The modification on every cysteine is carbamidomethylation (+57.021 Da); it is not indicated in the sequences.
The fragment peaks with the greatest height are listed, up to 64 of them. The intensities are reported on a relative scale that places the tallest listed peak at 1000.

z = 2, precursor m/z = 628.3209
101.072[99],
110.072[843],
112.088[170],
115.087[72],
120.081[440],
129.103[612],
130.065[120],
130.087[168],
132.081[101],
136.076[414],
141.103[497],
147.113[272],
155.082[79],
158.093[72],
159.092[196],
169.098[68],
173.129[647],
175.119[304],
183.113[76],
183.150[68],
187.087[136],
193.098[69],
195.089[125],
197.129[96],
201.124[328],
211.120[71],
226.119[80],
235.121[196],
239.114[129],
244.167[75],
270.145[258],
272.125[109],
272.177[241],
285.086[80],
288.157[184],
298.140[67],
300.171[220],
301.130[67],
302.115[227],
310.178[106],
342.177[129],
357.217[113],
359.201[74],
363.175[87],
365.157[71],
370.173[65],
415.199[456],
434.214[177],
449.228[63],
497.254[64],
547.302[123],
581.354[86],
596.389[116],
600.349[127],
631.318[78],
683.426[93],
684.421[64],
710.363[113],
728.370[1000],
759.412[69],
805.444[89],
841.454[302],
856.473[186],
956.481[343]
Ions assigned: 728.370 y7 | 415.199 b3 | 956.481 y9 | 175.119 y1 | 841.454 y8 | 272.177 a2 | 300.171 b2 | 159.092 immonium W | 112.088 immonium R-NH3 | 342.177 y3-NH3 | 710.363 y7-H2O | 631.318 y6 | 359.201 y3 | 158.093 y1-NH3 | 370.173 internal PSNA
Possible identities:
1. LWDLPSNAPSR (fairly high)
PTMs: none
Molecular formula: C56H86N16O17
Monoisotopic mass: 1254.6357 Da
Intensity explained: 31%
Backbone bonds with an ion: 6 of 10
Protein match: WD repeat containing protein 57 (NCU09843, Q7S0G9)
Taxon: Neurospora crassa
Measured neutral mass: 1254.627 Da
Residues whose order the peaks leave open: L1-W2, S6-A8, P9-S10

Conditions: The sample comes from Neurospora crassa. The sample was digested using trypsin. Instrument | Q Exactive.